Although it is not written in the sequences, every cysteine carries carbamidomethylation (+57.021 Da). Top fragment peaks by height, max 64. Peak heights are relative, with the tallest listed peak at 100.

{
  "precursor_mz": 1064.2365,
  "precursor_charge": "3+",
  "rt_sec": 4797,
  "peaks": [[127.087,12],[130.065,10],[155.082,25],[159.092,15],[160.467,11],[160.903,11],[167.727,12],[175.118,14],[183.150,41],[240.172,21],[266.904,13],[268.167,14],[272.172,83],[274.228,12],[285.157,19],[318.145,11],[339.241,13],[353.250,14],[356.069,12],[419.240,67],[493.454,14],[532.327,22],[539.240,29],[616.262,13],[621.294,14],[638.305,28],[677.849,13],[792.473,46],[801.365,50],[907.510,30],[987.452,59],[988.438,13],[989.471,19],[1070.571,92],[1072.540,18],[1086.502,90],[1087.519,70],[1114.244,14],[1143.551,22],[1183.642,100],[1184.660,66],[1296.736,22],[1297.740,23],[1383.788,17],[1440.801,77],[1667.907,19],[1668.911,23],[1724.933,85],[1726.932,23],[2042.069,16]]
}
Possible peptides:
1. TNHWVYWVGPIIGGGLGSLLYDFLLFPR	0.99
Mods: none
Formula: C157H224N36O36
Theoretical neutral mass: 3189.6804 Da
Error: +2.3 ppm
Matched intensity: 70%
Bond coverage: 19 of 27
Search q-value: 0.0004
Protein match: Lens fiber major intrinsic protein (MIP, P30301)
Protein positions: 199-226
Precursor neutral mass: 3189.688 Da
Peak identities:
m/z 175.118: y(1)
m/z 272.172: y(2)
m/z 419.240: y(3)
m/z 532.327: y(4)
m/z 792.473: y(6)
m/z 907.510: y(7)
m/z 1070.571: y(8)
m/z 1183.642: y(9)
m/z 1296.736: y(10)
m/z 1383.788: y(11)
m/z 1440.801: y(12)
m/z 1667.907: y(15)
m/z 1724.933: y(16)
m/z 539.240: b(4)
m/z 638.305: b(5)
m/z 801.365: b(6)
m/z 987.452: b(7)
m/z 1086.502: b(8)
m/z 1143.551: b(9)
m/z 127.087: int. GP-CO
m/z 155.082: int. GP
m/z 268.167: int. GPI
m/z 285.157: int. IGGG
m/z 159.092: imm(W)
m/z 1297.740: y(10) isotope
m/z 1668.911: y(15) isotope

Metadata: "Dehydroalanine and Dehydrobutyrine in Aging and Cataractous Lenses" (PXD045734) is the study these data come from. The sample derives from Homo sapiens. Sample conditions: material: lens fiber cells; extract: urea-insoluble fraction; lens region: inner nucleus. Protein digestion was performed with trypsin. Peptides were fragmented with HCD and the spectra were recorded on Q Exactive.